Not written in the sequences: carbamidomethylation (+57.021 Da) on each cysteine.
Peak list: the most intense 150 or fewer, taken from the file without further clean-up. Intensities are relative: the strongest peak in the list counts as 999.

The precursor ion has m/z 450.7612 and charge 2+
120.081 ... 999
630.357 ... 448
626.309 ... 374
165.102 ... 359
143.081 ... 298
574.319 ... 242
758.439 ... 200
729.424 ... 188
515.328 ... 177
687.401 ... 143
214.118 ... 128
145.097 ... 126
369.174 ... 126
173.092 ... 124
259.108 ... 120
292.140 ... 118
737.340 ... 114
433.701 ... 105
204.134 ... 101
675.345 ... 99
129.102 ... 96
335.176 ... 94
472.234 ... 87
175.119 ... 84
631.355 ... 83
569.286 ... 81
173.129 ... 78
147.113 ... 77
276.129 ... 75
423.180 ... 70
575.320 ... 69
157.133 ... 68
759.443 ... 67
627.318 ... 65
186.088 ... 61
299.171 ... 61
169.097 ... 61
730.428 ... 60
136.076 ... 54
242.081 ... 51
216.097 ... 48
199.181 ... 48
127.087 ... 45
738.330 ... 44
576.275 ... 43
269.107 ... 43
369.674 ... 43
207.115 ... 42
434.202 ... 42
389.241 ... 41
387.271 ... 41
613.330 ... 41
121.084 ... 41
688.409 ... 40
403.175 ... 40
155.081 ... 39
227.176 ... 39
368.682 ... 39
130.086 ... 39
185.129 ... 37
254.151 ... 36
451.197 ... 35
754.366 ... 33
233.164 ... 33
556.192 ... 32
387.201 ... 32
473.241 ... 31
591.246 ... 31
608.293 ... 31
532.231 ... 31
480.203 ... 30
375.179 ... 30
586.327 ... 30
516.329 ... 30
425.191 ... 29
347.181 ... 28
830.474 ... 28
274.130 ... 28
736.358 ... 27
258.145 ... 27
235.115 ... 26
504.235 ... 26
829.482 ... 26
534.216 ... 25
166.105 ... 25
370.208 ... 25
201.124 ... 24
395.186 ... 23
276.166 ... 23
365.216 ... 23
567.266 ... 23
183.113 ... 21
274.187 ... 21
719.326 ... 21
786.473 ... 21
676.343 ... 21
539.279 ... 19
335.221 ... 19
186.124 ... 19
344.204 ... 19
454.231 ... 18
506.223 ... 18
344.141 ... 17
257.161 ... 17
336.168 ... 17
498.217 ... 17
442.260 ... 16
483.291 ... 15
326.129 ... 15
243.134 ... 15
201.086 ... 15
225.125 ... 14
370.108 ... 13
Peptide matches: {"AAALGQIEK": "confident"}
Modifications: none
Calculated monoisotopic mass: 899.5076 Da
Precursor error: +0.2 ppm
Explained intensity: 19%
Source protein: Protein RecA (recA, P0A7G8)
Position in protein: 12-20
Organism: Escherichia coli
Explained peaks: 143.081 [b2], 574.319 [y5], 758.439 [y7], 687.401 [y6], 214.118 [b3], 129.102 [y1-H2O], 147.113 [y1], 575.320 [y5 iso1], 759.443 [y7 iso1], 389.241 [y3], 688.409 [y6 iso1], 130.086 [y1-NH3], 258.145 [y2-H2O], 829.482 [y8], 186.124 [a3], 344.204 [y6²⁺]

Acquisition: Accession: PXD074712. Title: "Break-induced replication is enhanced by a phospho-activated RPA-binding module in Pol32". Organisms in this study: Escherichia coli and Saccharomyces cerevisiae. The sample: material: recombinant Trx-Pol32 RBM (aa 248-264) fusion protein expressed in E. coli; treatment: in vitro kinase reaction with TAP-tagged Cdc7. Cleavage enzyme: trypsin. The mass spectrometer used was Orbitrap Exploris 480, with HCD as the fragmentation method.